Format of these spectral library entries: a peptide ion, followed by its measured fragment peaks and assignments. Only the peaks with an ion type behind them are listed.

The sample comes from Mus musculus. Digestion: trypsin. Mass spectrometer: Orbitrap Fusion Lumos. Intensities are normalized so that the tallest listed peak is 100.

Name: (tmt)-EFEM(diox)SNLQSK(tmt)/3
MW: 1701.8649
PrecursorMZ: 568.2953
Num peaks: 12
101.071 16 Imm-Q
102.055 24 Imm-E
230.170 50 intact tag
287.181 14 y3-H2O²⁺
376.275 68 y1
463.307 100 y2
574.339 20 y3-NH3
591.366 54 y3
635.323 15 b3
704.450 13 y4
798.353 23 b4
999.428 20 b6
ID confidence: 90%

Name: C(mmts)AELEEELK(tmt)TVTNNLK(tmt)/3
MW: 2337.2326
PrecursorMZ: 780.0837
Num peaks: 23
102.055 10 Imm-E
193.046 30 a2
215.139 11 internal EL-CO
221.041 52 b2
230.170 67 intact tag
243.133 17 internal EL
350.083 61 b3
376.275 65 y1
463.167 13 b4
489.359 25 y2
600.391 11 internal ELK(tmt)
603.402 19 y3
688.436 18 y8²⁺
717.444 24 y4
729.432 12 internal EELK(tmt)
744.978 13 y9²⁺
801.467 11 y5-NH3
818.491 100 y5
874.020 15 y11²⁺
874.521 22 y11²⁺ M+1
917.559 15 y6
938.541 21 y12²⁺
1018.606 18 y7
ID confidence: 99%

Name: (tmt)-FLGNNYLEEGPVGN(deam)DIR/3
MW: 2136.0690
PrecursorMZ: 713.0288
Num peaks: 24
102.055 11 Imm-E
120.081 34 Imm-F
136.075 83 Imm-Y
155.081 9 internal GP
175.119 22 y1
230.170 39 intact tag
243.134 11 internal LE
288.203 76 y2
377.238 16 b1
403.229 12 y3
490.322 28 b2
547.343 15 b3
575.278 26 y5
661.386 35 b4
674.346 9 y6
771.398 35 y7
775.428 100 b5
828.420 47 y8
910.496 17 a6
938.490 43 b6
957.463 24 y9
1051.574 12 b7
1086.504 30 y10
1199.585 11 y11
ID confidence: 98%